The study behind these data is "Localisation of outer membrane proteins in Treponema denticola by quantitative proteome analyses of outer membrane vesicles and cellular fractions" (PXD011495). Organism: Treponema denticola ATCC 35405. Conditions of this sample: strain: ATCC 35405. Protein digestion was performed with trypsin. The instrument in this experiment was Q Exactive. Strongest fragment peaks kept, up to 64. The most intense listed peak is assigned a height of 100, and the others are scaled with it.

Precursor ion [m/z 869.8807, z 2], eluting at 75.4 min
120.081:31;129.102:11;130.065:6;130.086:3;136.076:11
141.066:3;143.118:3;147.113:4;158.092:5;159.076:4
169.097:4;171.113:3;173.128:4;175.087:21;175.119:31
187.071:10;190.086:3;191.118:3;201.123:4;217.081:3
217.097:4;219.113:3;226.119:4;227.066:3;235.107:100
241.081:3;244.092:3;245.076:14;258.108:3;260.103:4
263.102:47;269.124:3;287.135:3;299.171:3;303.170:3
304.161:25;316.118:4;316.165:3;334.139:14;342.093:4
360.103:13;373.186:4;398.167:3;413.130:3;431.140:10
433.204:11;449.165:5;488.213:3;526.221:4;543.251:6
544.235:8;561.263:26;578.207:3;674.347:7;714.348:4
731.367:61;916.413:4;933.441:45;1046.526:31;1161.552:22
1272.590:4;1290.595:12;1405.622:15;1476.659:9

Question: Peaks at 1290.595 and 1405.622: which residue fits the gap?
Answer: The two peaks differ by 115.027; this matches aspartate (D), residue mass 115.027.

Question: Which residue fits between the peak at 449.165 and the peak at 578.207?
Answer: They sit 129.042 apart, and that matches glutamate (E) (residue mass 129.043).

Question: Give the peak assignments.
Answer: 175.119 y1, 304.161 y2, 433.204 y3, 561.263 y4, 674.347 y5, 731.367 y6, 933.441 y7, 1046.526 y8, 1161.552 y9, 1290.595 y10, 1405.622 y11, 1476.659 y12, 263.102 b2, 334.139 b3, 449.165 b4, 578.207 b5, 158.092 y1-NH3, 287.135 y2-NH3, 543.251 y4-H2O, 544.235 y4-NH3, 714.348 y6-NH3, 916.413 y7-NH3, 1272.590 y10-H2O, 235.107 a2, 143.118 internal GI-CO, 159.076 internal AD-CO, 171.113 internal GI, 187.071 internal AD, 191.118 internal FA-CO, 217.081 internal DE-CO, 219.113 internal FA, 227.066 internal DE-H2O, 245.076 internal DE, 258.108 internal QE, 260.103 internal W[Oxidation]G, 299.171 internal GIQ, 316.165 internal LW[Oxidation], 342.093 internal DED-H2O, 360.103 internal DED, 373.186 internal LW[Oxidation]G, 431.140 internal ADED, 488.213 internal DLW[Oxidation]G, 120.081 immonium F

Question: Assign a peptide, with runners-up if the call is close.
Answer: DFADEDLW[Oxidation]GIQEER (fairly confident)

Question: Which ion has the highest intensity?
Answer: For m/z 235.107, the assignment is a2: the first 2 residues (DF), charge 1+, minus CO.

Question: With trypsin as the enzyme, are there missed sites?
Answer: Zero.